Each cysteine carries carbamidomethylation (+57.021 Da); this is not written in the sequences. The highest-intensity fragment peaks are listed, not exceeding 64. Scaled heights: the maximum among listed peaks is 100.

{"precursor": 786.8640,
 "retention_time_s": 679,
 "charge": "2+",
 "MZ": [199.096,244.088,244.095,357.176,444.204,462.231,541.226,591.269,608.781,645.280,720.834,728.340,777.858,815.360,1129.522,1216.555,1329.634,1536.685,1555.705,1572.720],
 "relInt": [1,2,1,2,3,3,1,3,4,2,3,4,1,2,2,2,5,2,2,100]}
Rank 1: DQISGGSISHEEGTR (0.99)
Modifications: none | Mass error: -2.6 ppm | Intensity explained: 95% | Cleavages seen: 8 of 14 | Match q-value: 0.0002 | Protein: Phenylalanine--tRNA ligase beta subunit (pheT, B2UP38) | Residues: 446-460 | Taxon: Akkermansia muciniphila
Assignments: 462.231 (y(4)); 591.269 (y(5)); 728.340 (y(6)); 815.360 (y(7)); 1129.522 (y(11)); 1216.555 (y(12)); 608.781 (y(12)^2); 1329.634 (y(13)); 244.095 (b(2)); 357.176 (b(3)); 444.204 (b(4)); 645.280 (b(7)); 720.834 (y(14)-NH3^2); 541.226 (b(6)-NH3); 777.858 (parent-H2O^2); 1572.720 (parent)

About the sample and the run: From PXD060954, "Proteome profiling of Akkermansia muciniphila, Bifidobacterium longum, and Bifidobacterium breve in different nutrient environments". The sample derives from Akkermansia muciniphila ATCC BAA-835. Experimental condition: strain: ATCC BAA-835; treatment: monoculture; medium: BHI base medium; material: cell pellet; time: 24 h. The protease here was trypsin. Instrument | timsTOF Pro.